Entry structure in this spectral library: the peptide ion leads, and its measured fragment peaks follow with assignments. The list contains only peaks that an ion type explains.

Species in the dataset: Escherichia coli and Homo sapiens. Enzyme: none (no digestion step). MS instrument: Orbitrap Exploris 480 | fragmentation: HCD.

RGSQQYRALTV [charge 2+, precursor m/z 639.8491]
136.076, 4 Imm-Y | 215.139, 5 internal LT | 219.134, 15 y2 | 430.212, 5 b7-NH3++ | 438.727, 13 b7++ | 465.731, 11 b8-NH3++
474.245, 5 b8++ | 530.788, 7 b9++ | 557.278, 7 b5 | 572.800, 6 b10-NH3++ | 581.311, 12 b10++ | 630.844, 14 p-H2O++
631.337, 100 p-NH3++ | 720.346, 4 b6 | 722.419, 3 y6 | 859.415, 9 b7-NH3 | 930.452, 23 b8-NH3 | 1043.543, 16 b9-NH3
1065.568, 4 y9 | 1122.584, 15 y10
Match confidence: very high, 99%

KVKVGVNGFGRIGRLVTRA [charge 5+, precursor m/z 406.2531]
120.081, 9 Imm-F | 228.171, 9 b2 | 356.263, 5 b3 | 366.899, 5 y10+++ | 367.232, 5 y10+++ isotope | 402.848, 92 p-NH3^5
403.048, 93 p-NH3^5 isotope | 403.248, 57 p-NH3^5 2nd isotope | 403.449, 16 p-NH3^5 3rd isotope | 434.930, 36 y12+++ | 455.332, 8 b4 | 472.944, 100 y13+++
505.965, 13 y14+++ | 524.974, 56 y15+++ | 541.331, 13 y10-NH3++ | 557.997, 94 y16+++ | 559.347, 10 y5 | 561.007, 7 b16+++
600.693, 13 y17+++ | 648.382, 5 b13-NH3++ | 700.401, 6 y13-NH3++
Match confidence: very high, 99%